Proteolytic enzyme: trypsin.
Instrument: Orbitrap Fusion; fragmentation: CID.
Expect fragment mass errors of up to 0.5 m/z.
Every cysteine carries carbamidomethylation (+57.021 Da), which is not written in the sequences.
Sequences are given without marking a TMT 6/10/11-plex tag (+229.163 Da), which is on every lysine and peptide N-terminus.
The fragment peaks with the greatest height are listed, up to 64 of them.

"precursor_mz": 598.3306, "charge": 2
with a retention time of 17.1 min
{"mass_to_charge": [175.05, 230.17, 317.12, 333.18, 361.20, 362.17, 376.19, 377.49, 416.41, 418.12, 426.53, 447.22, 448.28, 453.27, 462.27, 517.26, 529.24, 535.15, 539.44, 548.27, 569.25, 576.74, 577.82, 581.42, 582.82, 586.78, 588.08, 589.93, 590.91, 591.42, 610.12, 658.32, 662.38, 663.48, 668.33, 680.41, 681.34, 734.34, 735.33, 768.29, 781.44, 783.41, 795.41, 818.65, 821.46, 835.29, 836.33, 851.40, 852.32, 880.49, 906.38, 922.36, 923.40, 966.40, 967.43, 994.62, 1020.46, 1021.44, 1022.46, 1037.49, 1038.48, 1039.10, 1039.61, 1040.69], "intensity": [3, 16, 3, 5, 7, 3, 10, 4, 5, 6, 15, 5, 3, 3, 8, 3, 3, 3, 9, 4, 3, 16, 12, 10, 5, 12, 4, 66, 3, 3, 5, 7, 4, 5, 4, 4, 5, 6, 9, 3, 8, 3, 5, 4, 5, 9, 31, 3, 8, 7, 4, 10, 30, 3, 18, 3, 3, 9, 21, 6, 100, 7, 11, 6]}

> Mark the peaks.
175.05 is y1, 734.34 is y7, 835.29 is y8, 361.20 is b1, 462.27 is b2, 680.41 is b4, 851.40 is b6, 922.36 is b7, 1021.44 is b8, 662.38 is b4-H2O, 333.18 is a1, 581.42 is a3

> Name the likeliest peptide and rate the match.
MTFANGAVR
Confidence: 98%

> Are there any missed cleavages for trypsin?
The peptide contains none.